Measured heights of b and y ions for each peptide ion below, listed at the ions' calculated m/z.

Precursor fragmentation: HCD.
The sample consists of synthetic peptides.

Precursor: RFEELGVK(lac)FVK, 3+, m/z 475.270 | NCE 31
(147.113 280) (y1+), (197.128 17) (y3++), (246.181 160) (y2+), (281.635 16) (b4++), (297.186 80) (y4++), (304.177 131) (b2+), (346.721 52) (y5++), (366.687 21) (b6++), (375.231 68) (y6++), (393.250 156) (y3+),
(431.773 29) (y7++), (433.219 225) (b3+), (562.262 1000) (b4+), (589.814 2) (b9++), (593.366 480) (y4+), (634.350 1) (y10++), (675.346 115) (b5+), (692.434 115) (y5+), (732.367 282) (b6+), (749.456 558) (y6+),
(831.436 48) (b7+), (862.540 29) (y7+), (991.582 6) (y8+), (1031.552 17) (b8+), (1178.620 16) (b9+)

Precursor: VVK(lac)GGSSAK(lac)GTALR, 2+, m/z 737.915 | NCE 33
(175.119 283) (y1+), (199.144 52) (b2+), (288.203 34) (y2+), (359.240 53) (y3+), (399.260 117) (b3+), (460.288 30) (y4+), (517.309 167) (y5+), (638.846 160) (y12++), (717.425 118) (y6+), (788.462 76) (y7+),
(875.495 156) (y8+), (962.527 120) (y9+), (1019.548 232) (y10+), (1076.569 1000) (y11+), (1276.686 324) (y12+)

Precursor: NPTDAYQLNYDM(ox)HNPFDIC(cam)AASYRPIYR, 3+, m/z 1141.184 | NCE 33
(175.119 796) (y1+), (212.103 994) (b2+), (313.151 247) (b3+), (338.182 167) (y2+), (352.714 68) (y5++), (428.178 714) (b4+), (477.761 219) (y7++), (499.215 1000) (b5+), (513.280 111) (y8++), (548.319 582) (y4+),
(548.799 172) (y9++), (662.278 373) (b6+), (790.328 124) (b13++), (790.337 124) (b7+), (903.421 168) (b8+), (921.951 105) (y15++), (1017.464 106) (b9+)

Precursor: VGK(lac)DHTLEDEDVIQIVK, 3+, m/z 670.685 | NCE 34
(147.113 671) (y1+), (157.097 285) (b2+), (244.166 79) (y4++), (246.181 491) (y2+), (355.677 126) (b6++), (357.213 118) (b3+), (359.265 441) (y3+), (476.740 104) (b8++), (487.324 498) (y4+), (534.254 213) (b9++),
(600.408 1000) (y5+), (609.299 274) (b5+), (656.289 487) (b11++), (699.476 589) (y6+), (701.377 228) (y12++), (710.347 363) (b6+), (814.503 757) (y7+), (823.431 322) (b7+), (827.420 89) (y14++), (943.546 113) (y8+),
(952.473 300) (b8+), (955.989 532) (y16++), (1058.573 422) (y9+), (1067.500 352) (b9+), (1187.615 221) (y10+), (1196.543 91) (b10+), (1300.699 156) (y11+), (1311.570 620) (b11+), (1401.747 123) (y12+), (1410.638 183) (b12+)

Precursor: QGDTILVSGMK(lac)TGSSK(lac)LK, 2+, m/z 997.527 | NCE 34
(147.113 210) (y1+), (186.087 36) (b2+), (260.197 94) (y2+), (301.114 206) (b3+), (402.162 229) (b4+), (460.313 144) (y3+), (515.246 169) (b5+), (547.345 138) (y4+), (628.330 110) (b6+), (634.377 138) (y5+),
(691.398 258) (y6+), (792.446 355) (y7+), (992.562 180) (y8+), (1123.603 119) (y9+), (1180.624 349) (y10+), (1267.656 1000) (y11+), (1366.725 456) (y12+), (1479.809 365) (y13+)